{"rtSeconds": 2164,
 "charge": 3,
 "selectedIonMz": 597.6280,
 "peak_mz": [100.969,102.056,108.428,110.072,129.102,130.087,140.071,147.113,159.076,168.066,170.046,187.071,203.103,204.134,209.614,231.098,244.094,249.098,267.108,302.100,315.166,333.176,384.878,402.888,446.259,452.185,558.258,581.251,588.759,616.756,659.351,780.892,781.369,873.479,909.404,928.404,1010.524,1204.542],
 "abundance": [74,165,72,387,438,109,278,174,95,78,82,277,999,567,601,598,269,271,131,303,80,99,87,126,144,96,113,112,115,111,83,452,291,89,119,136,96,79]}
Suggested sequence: TENEAHVHNEALLEGK
ID confidence: very strong
Lower-ranked matches: n/a
Molecular formula: C75H119N23O28 | Theoretical neutral mass: 1789.8595 Da | Precursor error: +1.5 ppm | Backbone bonds with an ion: 9 of 15 | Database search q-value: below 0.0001
Fragment matches: 147.113 -> y1 +K | 204.134 -> y2 +G | 333.176 -> y3 +E | 446.259 -> y4 +L | 873.479 -> y8 | 1010.524 -> y9 +H | 659.351 -> y12++ +AHV | 780.892 -> y14++ +NE | 231.098 -> b2 +TE | 581.251 -> b10++ | 129.102 -> y1-H2O | 130.087 -> y1-NH3 | 315.166 -> y3-H2O | 203.103 -> a2 | 159.076 -> int(EG-CO) | 187.071 -> int(EG) | 244.094 -> int(EN) | 452.185 -> int(NEAH) | 102.056 -> E immonium | 110.072 -> H immonium

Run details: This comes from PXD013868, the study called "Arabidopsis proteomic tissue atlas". Organism: Arabidopsis thaliana. Conditions of this sample: strain: Columbia-0; genotype: wild type. The digesting enzyme was trypsin. Instrument: Q Exactive HF; fragmentation: HCD.